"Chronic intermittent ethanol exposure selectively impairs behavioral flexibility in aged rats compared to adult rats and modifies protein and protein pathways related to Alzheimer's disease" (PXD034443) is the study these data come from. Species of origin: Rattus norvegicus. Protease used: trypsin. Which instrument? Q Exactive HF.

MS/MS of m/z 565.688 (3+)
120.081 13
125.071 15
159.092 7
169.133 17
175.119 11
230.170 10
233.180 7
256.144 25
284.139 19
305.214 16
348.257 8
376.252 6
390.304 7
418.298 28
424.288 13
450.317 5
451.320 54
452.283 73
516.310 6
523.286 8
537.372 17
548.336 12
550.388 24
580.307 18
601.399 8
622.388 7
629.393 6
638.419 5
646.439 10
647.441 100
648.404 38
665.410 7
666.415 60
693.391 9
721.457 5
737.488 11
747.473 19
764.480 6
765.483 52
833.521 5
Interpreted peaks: y1+ +K[TMTpro] 451.320 | y2+ +V 550.388 | y3+ +P 647.441 | y4+ +W 833.521 | b1+ +[TMTpro]-L 418.298 | b3+ +FT 666.415 | b4+ +V 765.483 | b3-H2O+ 648.404 | b4-H2O+ 747.473 | a1+ 390.304 | a2+ 537.372 | a3+ 638.419 | a4+ 737.488 | int. PW-CO 256.144 | int. PW 284.139 | F immonium 120.081 | W immonium 159.092 | tag ion 305.214
ID: [TMTpro]-LFTVPWPVK[TMTpro]
Conf.: near certain, 99%
Modified residues: a TMTpro tag on the N-terminus and a TMTpro tag on K9
Monoisotopic mass: 1694.0416 Da
Intensity explained: 65%
Backbone bonds with an ion: 7 of 8
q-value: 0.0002
Observed mass: 1694.042 Da
Order taken from the database: F2-T3